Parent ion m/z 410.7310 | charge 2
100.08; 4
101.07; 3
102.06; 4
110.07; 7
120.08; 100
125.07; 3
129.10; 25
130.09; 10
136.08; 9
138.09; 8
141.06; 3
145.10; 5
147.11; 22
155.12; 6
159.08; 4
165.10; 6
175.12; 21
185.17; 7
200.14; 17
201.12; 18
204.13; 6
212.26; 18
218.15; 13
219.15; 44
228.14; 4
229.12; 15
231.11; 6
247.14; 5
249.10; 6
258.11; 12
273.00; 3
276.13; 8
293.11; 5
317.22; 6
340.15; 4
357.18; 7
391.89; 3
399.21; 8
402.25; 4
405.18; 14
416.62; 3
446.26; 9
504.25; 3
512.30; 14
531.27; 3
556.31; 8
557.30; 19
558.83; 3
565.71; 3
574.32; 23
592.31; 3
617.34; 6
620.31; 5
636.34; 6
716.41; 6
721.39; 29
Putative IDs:
- VFQEVAK (prob. 99%)
Modifications: none
Formula: C38H61N9O11
Calculated monoisotopic mass: 819.4491 Da
Precursor error: -2.0 ppm
Intensity explained: 67%
Bonds covered: 6 of 6
Measured neutral mass: 819.447 Da
Explained peaks:
  147.11 y1
  218.15 y2
  317.22 y3
  446.26 y4
  574.32 y5
  721.39 y6
  247.14 b2
  504.25 b4
  129.10 y1-H2O
  130.09 y1-NH3
  200.14 y2-H2O
  201.12 y2-NH3
  556.31 y5-H2O
  557.30 y5-NH3
  219.15 a2
  229.12 int EV
  258.11 int QE
  276.13 int FQ
  357.18 int QEV
  405.18 int FQE
  101.07 imm(Q)
  102.06 imm(E)
  120.08 imm(F)

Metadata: The sample originates from Bacillus subtilis subsp. subtilis str. 168. Experimental condition: strain: 168. Protease: trypsin. The instrument in this experiment was Q Exactive.